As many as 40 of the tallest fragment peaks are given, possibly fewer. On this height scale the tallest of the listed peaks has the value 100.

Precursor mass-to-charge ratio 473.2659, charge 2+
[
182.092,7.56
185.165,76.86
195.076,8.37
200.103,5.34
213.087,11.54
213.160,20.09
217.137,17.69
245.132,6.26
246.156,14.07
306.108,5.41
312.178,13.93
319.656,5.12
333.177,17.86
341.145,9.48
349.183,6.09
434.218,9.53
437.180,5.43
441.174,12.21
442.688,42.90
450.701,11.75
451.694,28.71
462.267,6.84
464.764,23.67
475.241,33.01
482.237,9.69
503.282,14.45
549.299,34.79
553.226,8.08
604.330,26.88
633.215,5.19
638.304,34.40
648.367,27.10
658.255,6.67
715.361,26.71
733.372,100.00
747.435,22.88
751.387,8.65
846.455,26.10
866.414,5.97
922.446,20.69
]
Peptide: VIETGLGEK - very high, 99%
Theoretical neutral mass: 944.5179 Da; Cleavages seen: 5 of 8; Taxon: Chaetomium thermophilum; Order not shown by the fragments: G5-L6, G7-K9
Ions assigned:
333.177 y3
503.282 y5
604.330 y6
733.372 y7
846.455 y8
213.160 b2
715.361 y7-H2O
185.165 a2
Likely co-fragmented peptide: NPQDPDIYYHR (3+), giving y2 312.178, y3 475.241, y4 638.304, y5 751.387, y6 866.414

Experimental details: Sample organism: Thermochaetoides thermophila. Sample conditions: material: purified mitochondrial complex I. Peptides were generated by digestion with trypsin. Instrument and fragmentation method: Orbitrap Fusion Lumos, HCD.